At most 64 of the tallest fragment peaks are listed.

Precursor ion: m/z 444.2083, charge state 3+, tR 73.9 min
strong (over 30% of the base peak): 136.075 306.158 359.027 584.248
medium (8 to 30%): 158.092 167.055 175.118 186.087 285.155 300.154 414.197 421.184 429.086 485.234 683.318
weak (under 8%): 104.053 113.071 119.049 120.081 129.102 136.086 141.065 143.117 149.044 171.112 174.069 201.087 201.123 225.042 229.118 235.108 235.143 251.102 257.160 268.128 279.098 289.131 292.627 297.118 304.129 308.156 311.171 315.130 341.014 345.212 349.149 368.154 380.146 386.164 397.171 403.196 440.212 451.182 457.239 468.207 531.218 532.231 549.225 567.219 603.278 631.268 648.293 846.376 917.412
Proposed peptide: NAVEAYVYDMR, probability 99%
Elemental formula: C58H87N15O19S; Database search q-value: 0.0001; Neutral mass: 1329.603 Da; Stretches of unproven order: N1-A2
Peak annotations: [(104.053, "imm M"), (136.075, "imm Y"), (143.117, "int. AV-CO"), (158.092, "a2"), (171.112, "int. AV"), (175.118, "y1"), (186.087, "b2"), (201.087, "int. EA"), (201.123, "int. VE-CO"), (229.118, "int. VE"), (235.108, "int. AY"), (251.102, "int. YD-CO"), (257.160, "a3"), (268.128, "b3-NH3"), (279.098, "int. YD"), (285.155, "b3"), (289.131, "y2-NH3"), (292.627, "y4^2"), (300.154, "int. AVE"), (306.158, "y2"), (397.171, "b4-NH3"), (414.197, "b4"), (421.184, "y3"), (457.239, "a5"), (468.207, "b5-NH3"), (485.234, "b5"), (567.219, "y4-NH3"), (584.248, "y4"), (631.268, "b6-NH3"), (648.293, "b6"), (683.318, "y5"), (846.376, "y6"), (917.412, "y7")]

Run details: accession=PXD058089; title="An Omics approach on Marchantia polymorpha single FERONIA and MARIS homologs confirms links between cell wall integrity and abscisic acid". Taxon: Marchantia polymorpha. The sample: run type: fraction series; material: thallus with rhizoids; pooled conditions: Tak-1, Tak-2, Mpfer-1, Mpmri-1; extract: strong cation exchange fractionation; fraction: SCX fraction 7. The peptides come from proteins digested with trypsin. Instrument used: Q Exactive Plus. Fragmentation used: HCD.